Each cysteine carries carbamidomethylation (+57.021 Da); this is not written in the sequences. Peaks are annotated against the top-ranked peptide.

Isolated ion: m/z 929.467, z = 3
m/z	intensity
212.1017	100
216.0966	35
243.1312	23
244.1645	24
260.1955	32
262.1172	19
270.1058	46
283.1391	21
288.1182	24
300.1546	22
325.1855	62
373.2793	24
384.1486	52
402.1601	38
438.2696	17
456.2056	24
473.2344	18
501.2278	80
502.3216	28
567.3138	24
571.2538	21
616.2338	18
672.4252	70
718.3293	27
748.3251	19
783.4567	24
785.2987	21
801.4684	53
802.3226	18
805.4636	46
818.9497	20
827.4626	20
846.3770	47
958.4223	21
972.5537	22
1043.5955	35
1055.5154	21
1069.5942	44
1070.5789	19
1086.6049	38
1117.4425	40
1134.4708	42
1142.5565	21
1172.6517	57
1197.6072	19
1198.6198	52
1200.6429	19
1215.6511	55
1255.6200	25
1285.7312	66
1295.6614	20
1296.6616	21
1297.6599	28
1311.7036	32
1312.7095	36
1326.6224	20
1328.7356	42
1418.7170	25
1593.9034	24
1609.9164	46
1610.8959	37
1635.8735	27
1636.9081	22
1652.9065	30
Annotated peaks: 260.20 (y2), 373.28 (y3), 502.32 (y4), 672.43 (y6), 801.47 (y7), 1086.60 (y9), 1215.65 (y10), 1328.74 (y11), 1652.91 (y14), 288.12 (b3), 402.16 (b4), 501.23 (b5), 802.32 (b8), 1134.47 (b12), 783.46 (y7-H2O), 1198.62 (y10-NH3), 1311.70 (y11-NH3), 1635.87 (y14-NH3), 270.11 (b3-H2O), 384.15 (b4-H2O), 785.30 (b8-NH3), 1117.44 (b12-NH3), 473.23 (a5), 212.10 (PN internal), 216.10 (TN internal), 243.13 (LE internal), 262.12 (GGF internal), 283.14 (APN internal), 300.15 (EGL internal), 325.19 (PNI internal), 438.27 (PNIL internal), 567.31 (PNILE internal), 1312.71 (y11-NH3 iso1)
What it could be:
  DATNVGDEGGFAPNILENK(carb)EGLELLK | highly likely
Modifications: carbamylation on K19
Chemical formula: C120H192N32O44
Theoretical neutral mass: 2785.3770 Da
Intensity explained: 59%
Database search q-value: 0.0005
Species: Homo sapiens
Stretches of unproven order: D1-T3, G6-E8, G9-A12, P13-I15, N18-K19, G21-L22, L25-K26

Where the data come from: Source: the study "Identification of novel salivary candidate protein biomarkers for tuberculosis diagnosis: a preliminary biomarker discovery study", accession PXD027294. Taxonomy: Homo sapiens. Saliva from people presenting with symptoms suggestive of tuberculosis was profiled by label-free shotgun proteomics to find candidate diagnostic protein biomarkers. Eleven confirmed TB cases were age-matched with eleven patients with other respiratory diseases, and pooled TB and non-TB samples were also run. Sample details: material: saliva. Peptides were generated by digestion with trypsin. For these measurements the instrument was Q Exactive and fragmentation was done by HCD.